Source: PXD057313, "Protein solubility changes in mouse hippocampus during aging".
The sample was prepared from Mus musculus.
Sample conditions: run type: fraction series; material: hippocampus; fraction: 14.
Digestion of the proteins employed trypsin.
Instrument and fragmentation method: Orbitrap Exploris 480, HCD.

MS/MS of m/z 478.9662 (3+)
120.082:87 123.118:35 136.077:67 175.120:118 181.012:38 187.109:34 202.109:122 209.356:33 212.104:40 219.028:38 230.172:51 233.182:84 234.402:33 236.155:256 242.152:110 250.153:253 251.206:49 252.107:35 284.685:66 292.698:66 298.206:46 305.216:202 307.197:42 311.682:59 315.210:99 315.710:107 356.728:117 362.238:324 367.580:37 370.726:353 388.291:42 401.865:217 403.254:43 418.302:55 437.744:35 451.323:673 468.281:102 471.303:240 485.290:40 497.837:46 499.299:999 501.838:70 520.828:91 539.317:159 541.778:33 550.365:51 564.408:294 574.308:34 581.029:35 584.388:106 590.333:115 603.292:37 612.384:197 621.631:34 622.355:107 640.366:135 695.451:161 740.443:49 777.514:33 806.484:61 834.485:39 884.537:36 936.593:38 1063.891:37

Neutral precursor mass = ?
First m/z − 1.00728, then × 3: 1433.877 Da.

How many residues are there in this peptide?
Peptide length = 7 residues.

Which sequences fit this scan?
1. [TMTpro]-GHLQMLK[TMTpro]: fairly confident

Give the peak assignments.
internal-LQ 242.152
b2++ 250.153
cleaved tag 305.216
b1+ 362.238
b4++ 370.726
y1+ 451.323
a2+ 471.303
b2+ 499.299
y2+ 564.408
a3+ 584.388
b3+ 612.384
y3+ 695.451
b4+ 740.443
y4-NH3+ 806.484
y5+ 936.593

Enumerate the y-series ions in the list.
y1, y2, y3 and y5.

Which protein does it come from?
MKI67 FHA domain-interacting nucleolar phosphoprotein (Nifk, Q91VE6), residues 156 to 162.